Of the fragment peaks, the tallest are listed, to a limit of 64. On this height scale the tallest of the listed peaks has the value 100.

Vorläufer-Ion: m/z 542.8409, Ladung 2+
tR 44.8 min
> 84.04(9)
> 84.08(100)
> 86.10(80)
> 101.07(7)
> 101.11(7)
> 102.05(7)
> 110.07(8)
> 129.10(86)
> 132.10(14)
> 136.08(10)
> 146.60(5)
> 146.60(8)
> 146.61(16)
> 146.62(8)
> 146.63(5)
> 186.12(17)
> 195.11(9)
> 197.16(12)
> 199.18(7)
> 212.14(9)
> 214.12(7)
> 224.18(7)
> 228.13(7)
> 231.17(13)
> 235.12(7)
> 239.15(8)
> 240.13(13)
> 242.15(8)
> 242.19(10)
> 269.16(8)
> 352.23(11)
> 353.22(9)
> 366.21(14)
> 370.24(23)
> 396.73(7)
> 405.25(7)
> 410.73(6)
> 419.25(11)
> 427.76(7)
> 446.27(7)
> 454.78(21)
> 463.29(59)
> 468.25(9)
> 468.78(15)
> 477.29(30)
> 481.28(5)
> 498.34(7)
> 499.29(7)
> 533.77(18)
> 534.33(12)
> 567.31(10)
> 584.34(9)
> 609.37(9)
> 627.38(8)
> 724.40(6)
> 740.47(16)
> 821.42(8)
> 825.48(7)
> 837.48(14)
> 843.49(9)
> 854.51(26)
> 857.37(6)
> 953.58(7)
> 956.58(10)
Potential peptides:
- KLQKELNVL (99%)
Modified residues: none | Chemical formula: C49H89N13O14 | Theoretical neutral mass: 1083.6652 Da | Precursor error: +1.9 ppm | Explained intensity: 52% | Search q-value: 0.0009 | Organism: Homo sapiens | Observed mass: 1083.667 Da
Fragment assignments: [(84.04, "E-H2O immonium"), (84.08, "K-NH3 immonium"), (86.10, "L/I immonium"), (101.07, "Q immonium"), (101.11, "a1"), (102.05, "E immonium"), (132.10, "y1"), (224.18, "b2-H2O"), (231.17, "y2"), (242.19, "b2"), (352.23, "b3-H2O"), (353.22, "b3-NH3"), (370.24, "b3"), (419.25, "b7-NH3^2"), (427.76, "b7^2"), (468.78, "b8-NH3^2"), (477.29, "b8^2"), (498.34, "b4"), (499.29, "internal LQKE"), (534.33, "parent-NH3^2"), (609.37, "b5-H2O"), (627.38, "b5"), (740.47, "b6"), (825.48, "y7-H2O"), (837.48, "b7-NH3"), (843.49, "y7"), (854.51, "b7"), (953.58, "b8"), (956.58, "y8")]

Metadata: The sample analysed here came from Homo sapiens. Experimental condition: run type: fraction series; strain: SK-N-MC expressing HLA-A*02:01; material: cells; health: Ewing sarcoma; treatment: interferon gamma; dose: 100 IU/mL; time: 24 h; extract: HLA class I peptides (bb7.2 immunoprecipitation); fraction: 9. No enzymatic digestion preceded the measurement of these peptides. Instrument = Orbitrap Fusion; fragmentation = HCD.